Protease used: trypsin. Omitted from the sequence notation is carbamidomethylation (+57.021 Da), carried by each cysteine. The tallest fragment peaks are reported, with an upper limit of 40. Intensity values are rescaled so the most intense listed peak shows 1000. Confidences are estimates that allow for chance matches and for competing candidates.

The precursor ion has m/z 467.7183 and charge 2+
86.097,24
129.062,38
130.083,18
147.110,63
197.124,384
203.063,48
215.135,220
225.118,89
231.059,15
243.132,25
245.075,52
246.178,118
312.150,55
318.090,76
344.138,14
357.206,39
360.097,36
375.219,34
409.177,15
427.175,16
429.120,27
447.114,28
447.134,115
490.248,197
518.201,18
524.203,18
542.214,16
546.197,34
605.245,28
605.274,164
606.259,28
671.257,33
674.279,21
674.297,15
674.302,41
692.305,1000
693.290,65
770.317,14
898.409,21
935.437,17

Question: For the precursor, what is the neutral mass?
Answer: It is 933.422 Da, since (m/z − 1.00728) × 2 gives that value.

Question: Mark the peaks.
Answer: y1 +K (147.110) | y2 +V (246.178) | y3 +E (375.219) | y4 +D (490.248) | y5 +D (605.274) | y6 +S (692.305) | b2 +EI (243.132) | y1-NH3 (130.083) | y3-H2O (357.206) | y6-H2O (674.297) | b2-H2O (225.118) | b3-H2O (312.150) | b4-H2O (427.175) | b7-H2O (770.317) | a2 (215.135) | int. SD (203.063) | int. DD (231.059) | int. DE (245.075) | int. SDD (318.090) | int. SDDE (447.134) | imm(L/I) (86.097)

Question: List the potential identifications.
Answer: EISDDEVK - 99%

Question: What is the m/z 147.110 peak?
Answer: What appears at m/z 147.110 is y1, namely the last residue (K), charge 1+.